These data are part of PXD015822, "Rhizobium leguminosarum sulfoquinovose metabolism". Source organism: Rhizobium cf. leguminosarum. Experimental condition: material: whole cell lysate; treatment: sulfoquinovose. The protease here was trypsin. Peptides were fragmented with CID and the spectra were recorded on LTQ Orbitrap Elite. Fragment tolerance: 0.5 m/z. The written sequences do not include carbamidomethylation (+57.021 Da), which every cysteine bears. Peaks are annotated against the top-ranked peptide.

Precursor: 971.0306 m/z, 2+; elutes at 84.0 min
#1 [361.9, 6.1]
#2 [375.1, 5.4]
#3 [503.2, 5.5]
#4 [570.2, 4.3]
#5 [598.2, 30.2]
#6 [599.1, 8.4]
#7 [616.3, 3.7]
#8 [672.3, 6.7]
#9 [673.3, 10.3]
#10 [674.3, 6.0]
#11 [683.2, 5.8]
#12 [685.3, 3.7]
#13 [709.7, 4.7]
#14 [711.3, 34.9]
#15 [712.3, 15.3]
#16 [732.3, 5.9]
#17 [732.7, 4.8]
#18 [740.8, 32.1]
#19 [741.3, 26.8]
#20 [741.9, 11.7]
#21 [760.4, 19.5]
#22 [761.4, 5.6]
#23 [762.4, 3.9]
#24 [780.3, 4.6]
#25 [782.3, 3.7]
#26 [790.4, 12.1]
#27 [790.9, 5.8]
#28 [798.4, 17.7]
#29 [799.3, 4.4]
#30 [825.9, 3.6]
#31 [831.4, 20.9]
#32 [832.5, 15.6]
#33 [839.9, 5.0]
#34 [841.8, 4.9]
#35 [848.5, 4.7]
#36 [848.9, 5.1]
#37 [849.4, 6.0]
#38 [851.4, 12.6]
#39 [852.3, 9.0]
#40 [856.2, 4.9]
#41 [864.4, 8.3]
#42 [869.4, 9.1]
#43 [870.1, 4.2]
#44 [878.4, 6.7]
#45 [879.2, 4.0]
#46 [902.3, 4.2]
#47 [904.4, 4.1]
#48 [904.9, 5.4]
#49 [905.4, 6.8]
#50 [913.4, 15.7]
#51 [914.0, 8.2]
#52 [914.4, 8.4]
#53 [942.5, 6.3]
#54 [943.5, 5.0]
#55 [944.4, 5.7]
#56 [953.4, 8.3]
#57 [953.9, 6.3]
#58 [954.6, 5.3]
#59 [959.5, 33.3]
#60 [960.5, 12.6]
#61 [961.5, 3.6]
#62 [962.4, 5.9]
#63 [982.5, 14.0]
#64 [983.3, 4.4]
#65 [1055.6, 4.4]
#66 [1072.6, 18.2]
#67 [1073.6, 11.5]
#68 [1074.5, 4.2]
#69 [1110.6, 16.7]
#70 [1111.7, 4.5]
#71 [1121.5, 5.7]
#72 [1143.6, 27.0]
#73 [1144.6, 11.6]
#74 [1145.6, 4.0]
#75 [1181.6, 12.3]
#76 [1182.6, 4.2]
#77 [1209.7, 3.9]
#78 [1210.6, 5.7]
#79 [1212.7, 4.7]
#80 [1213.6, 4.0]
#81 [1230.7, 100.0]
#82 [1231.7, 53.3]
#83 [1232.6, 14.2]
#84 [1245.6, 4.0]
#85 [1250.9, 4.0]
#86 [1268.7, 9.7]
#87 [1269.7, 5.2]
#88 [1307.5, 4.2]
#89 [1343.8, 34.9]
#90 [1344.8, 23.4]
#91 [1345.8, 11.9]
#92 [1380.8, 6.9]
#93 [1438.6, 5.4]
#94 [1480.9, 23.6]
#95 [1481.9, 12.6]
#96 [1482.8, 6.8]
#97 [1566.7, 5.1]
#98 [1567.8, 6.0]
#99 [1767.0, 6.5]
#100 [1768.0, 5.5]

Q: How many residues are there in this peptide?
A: A total of 18 residues.

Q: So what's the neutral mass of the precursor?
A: 1940.047 Da, which is the difference m/z − 1.00728 multiplied by 2.

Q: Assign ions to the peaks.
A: 375.1 -> y3 | 503.2 -> y4 | 598.2 -> b5 | 599.1 -> b5 iso1 | 616.3 -> y5 | 673.3 -> y6 | 711.3 -> b6 | 712.3 -> b6 iso1 | 740.8 -> y14^2+ | 760.4 -> y7 | 761.4 -> y7 iso1 | 790.4 -> y15^2+ | 798.4 -> b7 | 799.3 -> b7 iso1 | 831.4 -> y8 | 851.4 -> b8-H2O | 864.4 -> y16^2+ | 869.4 -> b8 | 913.4 -> y17^2+ | 942.5 -> y9-NH3 | 959.5 -> y9 | 960.5 -> y9 iso1 | 982.5 -> b9 | 1055.6 -> y10-NH3 | 1072.6 -> y10 | 1073.6 -> y10 iso1 | 1110.6 -> b10 | 1111.7 -> b10 iso1 | 1143.6 -> y11 | 1144.6 -> y11 iso1 | 1181.6 -> b11 | 1182.6 -> b11 iso1 | 1212.7 -> y12-H2O | 1230.7 -> y12 | 1231.7 -> y12 iso1 | 1268.7 -> b12 | 1269.7 -> b12 iso1 | 1343.8 -> y13 | 1344.8 -> y13 iso1 | 1438.6 -> b14 | 1480.9 -> y14 | 1481.9 -> y14 iso1 | 1566.7 -> b15 | 1567.8 -> b15 iso1 | 1767.0 -> b17 | 1768.0 -> b17 iso1

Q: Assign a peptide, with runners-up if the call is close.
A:
1. DVFVHISALQASGIQSLR (high, 99%)